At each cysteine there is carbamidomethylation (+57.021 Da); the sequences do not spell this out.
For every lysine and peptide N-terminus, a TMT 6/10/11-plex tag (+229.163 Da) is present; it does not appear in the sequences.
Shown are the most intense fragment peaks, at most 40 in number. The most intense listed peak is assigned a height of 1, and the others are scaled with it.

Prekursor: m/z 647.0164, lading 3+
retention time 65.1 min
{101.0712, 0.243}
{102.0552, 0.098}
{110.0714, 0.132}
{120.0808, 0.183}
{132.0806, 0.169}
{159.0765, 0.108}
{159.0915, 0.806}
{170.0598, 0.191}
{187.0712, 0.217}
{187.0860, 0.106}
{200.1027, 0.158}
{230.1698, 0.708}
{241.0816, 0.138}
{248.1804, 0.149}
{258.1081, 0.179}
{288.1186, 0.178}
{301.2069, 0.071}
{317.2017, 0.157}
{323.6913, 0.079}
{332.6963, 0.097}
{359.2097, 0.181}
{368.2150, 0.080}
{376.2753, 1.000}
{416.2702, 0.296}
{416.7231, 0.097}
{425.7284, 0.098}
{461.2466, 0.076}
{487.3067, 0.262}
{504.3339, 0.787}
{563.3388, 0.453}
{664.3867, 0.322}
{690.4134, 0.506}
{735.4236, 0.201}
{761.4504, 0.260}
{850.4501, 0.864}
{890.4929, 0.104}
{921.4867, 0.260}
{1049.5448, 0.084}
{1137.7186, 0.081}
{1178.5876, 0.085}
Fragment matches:
m/z 101.0712: immonium Q
m/z 102.0552: immonium E
m/z 120.0808: immonium F
m/z 159.0765: internal AD-CO
m/z 159.0915: immonium W
m/z 187.0712: internal AD
m/z 200.1027: internal AQ
m/z 230.1698: whole tag
m/z 258.1081: internal QE
m/z 288.1186: internal TAD
m/z 317.2017: b1
m/z 376.2753: y1
m/z 416.2702: b2
m/z 487.3067: y2-NH3
m/z 504.3339: y2
m/z 563.3388: b3
m/z 664.3867: b4
m/z 690.4134: y3
m/z 735.4236: b5
m/z 761.4504: y4
m/z 850.4501: b6
m/z 890.4929: y5
m/z 921.4867: b7
m/z 1049.5448: b8
m/z 1178.5876: b9
Ranking:
  SVFTADAQEAWQK	confident
Calculated mass: 1938.0253 Da
Precursor mass error: +1.1 ppm
Backbone bonds with an ion: 12 of 12
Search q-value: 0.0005
Protein match: Hemoglobin subunit epsilon 1 (HBE1, A0A669DNM1)
Residues: 122-134
Peptide ends: one end was not made by the enzyme
Order not fixed by the main ion series: none

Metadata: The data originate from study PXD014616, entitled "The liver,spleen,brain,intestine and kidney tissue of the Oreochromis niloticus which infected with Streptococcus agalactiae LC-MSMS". Species of origin: Oreochromis niloticus niloticus. Sample conditions: fraction: 10. The protease here was trypsin. Spectra from Q Exactive, fragmentation method HCD.